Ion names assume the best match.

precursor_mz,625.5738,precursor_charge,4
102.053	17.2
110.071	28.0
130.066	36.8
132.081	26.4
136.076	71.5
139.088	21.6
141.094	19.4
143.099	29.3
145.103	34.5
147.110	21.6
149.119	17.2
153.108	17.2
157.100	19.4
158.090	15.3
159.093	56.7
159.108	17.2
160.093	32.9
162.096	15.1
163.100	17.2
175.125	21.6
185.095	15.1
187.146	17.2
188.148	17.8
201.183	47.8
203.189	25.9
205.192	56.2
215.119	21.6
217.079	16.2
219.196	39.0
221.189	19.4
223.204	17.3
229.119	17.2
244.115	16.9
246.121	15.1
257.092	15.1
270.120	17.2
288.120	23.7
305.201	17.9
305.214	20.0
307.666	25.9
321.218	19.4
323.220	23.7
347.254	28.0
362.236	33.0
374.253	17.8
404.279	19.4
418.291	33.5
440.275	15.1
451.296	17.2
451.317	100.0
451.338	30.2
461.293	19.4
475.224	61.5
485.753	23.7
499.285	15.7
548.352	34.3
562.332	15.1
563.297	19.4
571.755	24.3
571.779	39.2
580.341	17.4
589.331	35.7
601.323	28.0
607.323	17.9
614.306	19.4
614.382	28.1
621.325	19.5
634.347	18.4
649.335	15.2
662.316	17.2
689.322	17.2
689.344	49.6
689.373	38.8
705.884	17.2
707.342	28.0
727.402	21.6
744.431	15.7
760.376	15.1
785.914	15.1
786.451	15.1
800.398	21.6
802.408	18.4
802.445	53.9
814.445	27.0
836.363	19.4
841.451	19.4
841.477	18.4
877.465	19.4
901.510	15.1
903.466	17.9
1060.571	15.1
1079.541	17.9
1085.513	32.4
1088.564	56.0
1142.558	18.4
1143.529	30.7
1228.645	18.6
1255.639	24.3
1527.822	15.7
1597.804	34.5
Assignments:
* 451.317 = y1
* 614.382 = y2
* 362.236 = b1
* 499.285 = b2
* 307.666 = b3^2
* 727.402 = b4
* 841.451 = b5
* 485.753 = b6^2
* 1085.513 = b7
* 1142.558 = b8
* 571.779 = b8^2
* 1255.639 = b9
* 614.306 = y7-NH3^2
* 621.325 = p-NH3^4
* 110.071 = immonium H
* 136.076 = immonium Y
* 159.093 = immonium W
* 305.214 = cleaved tag
Best candidate: (itraq8)-GHDLNEDGLVSWEEYK(itraq8) (99%)
PTMs: an iTRAQ 8-plex tag on the N-terminus and an iTRAQ 8-plex tag on K16
Monoisotopic mass: 2498.2539 Da
Bonds covered: 11 of 15
Source protein: Calumenin (CALU, A0ABI7WYV0)
Protein positions: 115-130
Measured neutral mass: 2498.266 Da
Order taken from the database: V10-E14

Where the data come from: Organism of origin: Felis catus. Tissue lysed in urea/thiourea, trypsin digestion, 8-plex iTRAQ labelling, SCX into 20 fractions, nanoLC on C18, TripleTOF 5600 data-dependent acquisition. Sample details: time: 7 days post-infection. The peptides result from digestion with trypsin. Analysis was carried out on TripleTOF 5600.